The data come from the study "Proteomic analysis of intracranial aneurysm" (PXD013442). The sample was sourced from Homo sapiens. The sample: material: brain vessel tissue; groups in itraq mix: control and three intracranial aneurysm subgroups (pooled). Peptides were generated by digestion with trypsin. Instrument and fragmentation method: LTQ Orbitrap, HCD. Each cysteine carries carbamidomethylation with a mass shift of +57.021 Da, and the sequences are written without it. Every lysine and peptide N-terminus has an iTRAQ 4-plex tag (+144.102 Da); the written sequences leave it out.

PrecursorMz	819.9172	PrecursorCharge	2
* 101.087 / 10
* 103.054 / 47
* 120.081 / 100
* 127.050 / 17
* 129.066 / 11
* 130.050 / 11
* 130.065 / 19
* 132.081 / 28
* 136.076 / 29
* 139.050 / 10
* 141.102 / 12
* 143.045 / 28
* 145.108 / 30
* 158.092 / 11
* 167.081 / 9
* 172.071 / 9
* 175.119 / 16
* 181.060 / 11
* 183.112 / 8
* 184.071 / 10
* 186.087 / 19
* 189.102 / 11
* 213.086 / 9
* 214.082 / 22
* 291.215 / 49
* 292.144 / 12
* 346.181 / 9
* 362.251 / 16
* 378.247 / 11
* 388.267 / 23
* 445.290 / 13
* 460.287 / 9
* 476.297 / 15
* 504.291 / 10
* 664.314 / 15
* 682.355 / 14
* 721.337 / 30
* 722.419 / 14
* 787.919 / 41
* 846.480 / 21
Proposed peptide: M(ox)YLGYEYVTAIR
Confidence: probable, 90%
Modified residues: oxidation on M1 | Chemical formula: C73[13C]3H115N16[15N]O21S | Precursor error: -2.8 ppm | Matched intensity: 22% | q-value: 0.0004 | Order not fixed by the main ion series: Y2-E6, Y7-V8, T9-I11
Marked peaks: {"136.076": "Y immonium", "145.108": "intact tag", "158.092": "y1-NH3", "175.119": "y1", "292.144": "b1", "460.287": "y4", "504.291": "b3-CH4SO", "722.419": "y6", "787.919": "precursor-CH4SO++"}